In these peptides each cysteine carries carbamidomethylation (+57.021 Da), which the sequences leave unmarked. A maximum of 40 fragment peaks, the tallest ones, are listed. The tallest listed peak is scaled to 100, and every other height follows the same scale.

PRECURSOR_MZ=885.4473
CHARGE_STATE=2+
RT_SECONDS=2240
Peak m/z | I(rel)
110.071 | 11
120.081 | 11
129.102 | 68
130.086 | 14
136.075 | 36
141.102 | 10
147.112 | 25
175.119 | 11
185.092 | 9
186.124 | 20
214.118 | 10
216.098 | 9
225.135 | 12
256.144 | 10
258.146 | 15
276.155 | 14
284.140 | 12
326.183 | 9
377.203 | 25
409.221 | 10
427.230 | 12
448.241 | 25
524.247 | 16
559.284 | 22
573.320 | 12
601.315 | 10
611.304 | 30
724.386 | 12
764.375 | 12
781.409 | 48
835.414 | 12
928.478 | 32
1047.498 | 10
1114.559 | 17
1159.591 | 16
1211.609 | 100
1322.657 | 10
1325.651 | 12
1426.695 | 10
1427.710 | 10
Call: GKGTTNPWFGLYATEK
Match probability: 99%
Could also be: none
Modified residues: none
Chemical formula: C82H120N20O24
Precursor error: +0.9 ppm
Matched intensity: 86%
Bond coverage: 14 of 15
Protein: SusC/RagA family protein (CUB97_06180, A0A2M8M9J5)
Position in protein: 534-549
Neutral mass: 1768.880 Da
Order not shown by the fragments: G1-K2
Ion assignments: 1211.61 y10, 129.10 y1-18, 781.41 y7, 136.08 imm. Y, 928.48 y8, 611.30 y5, 448.24 y4, 377.20 y3, 147.11 y1, 559.28 b6, 186.12 b2, 1114.56 y9, 1159.59 b11, 258.15 y2-18, 276.16 y2, 130.09 y1-17, 427.23 b5-18, 764.38 y13^2, 284.14 int(PW), 225.14 b3-18, 1325.65 y11, 724.39 y6, 120.08 imm. F, 1427.71 y12 M+1, 601.32 int(PWFGL), 256.14 int(PW-28), 1322.66 b12, 1426.70 y12, 216.10 int(TN), 326.18 b4-18

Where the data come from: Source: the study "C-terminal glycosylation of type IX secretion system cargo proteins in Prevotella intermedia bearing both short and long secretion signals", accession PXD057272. The origin of the sample is Prevotella intermedia ATCC 25611 = DSM 20706. Proteolytic enzyme: trypsin. The instrument was Orbitrap Fusion Lumos.